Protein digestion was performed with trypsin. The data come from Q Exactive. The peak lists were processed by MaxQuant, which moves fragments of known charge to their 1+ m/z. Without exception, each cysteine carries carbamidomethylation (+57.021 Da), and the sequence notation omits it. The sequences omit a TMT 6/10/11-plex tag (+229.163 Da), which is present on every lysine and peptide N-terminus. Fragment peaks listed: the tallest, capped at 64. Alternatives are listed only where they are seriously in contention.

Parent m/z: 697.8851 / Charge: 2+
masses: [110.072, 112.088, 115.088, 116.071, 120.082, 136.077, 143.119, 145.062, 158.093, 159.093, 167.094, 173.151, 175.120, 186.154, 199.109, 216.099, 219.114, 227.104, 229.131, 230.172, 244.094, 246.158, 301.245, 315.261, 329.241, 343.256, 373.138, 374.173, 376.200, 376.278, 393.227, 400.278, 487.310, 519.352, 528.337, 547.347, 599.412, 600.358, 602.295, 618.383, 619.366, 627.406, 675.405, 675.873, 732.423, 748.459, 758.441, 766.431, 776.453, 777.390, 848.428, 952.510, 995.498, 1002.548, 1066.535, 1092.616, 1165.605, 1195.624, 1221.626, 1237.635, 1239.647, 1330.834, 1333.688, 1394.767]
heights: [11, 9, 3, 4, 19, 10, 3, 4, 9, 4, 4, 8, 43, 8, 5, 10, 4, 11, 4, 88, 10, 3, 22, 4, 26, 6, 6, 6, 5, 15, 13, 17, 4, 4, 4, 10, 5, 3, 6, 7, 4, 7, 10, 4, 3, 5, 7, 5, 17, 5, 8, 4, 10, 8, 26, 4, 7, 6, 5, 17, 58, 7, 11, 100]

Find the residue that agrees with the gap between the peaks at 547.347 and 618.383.
A gap of 71.036 fits alanine (A), residue mass 71.037.

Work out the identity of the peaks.
112.088 immonium R-17, 120.082 immonium F, 158.093 y1-17, 175.120 y1, 229.131 y2-17, 230.172 whole tag, 246.158 y2, 301.245 a1, 329.241 b1, 374.173 internal PEF, 376.200 y3-17, 393.227 y3, 400.278 b2, 519.352 a3, 547.347 b3, 602.295 y5-17, 618.383 b4, 675.405 b5, 748.459 a6, 758.441 b6-18, 776.453 b6, 777.390 y7, 848.428 y8, 995.498 y9, 1002.548 b8, 1066.535 y10, 1394.767 prec

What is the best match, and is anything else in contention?
VAFAGTPEFAR
Chance of being right: 0.99

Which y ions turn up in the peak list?
y1, y2, y3, y7, y8, y9 and y10.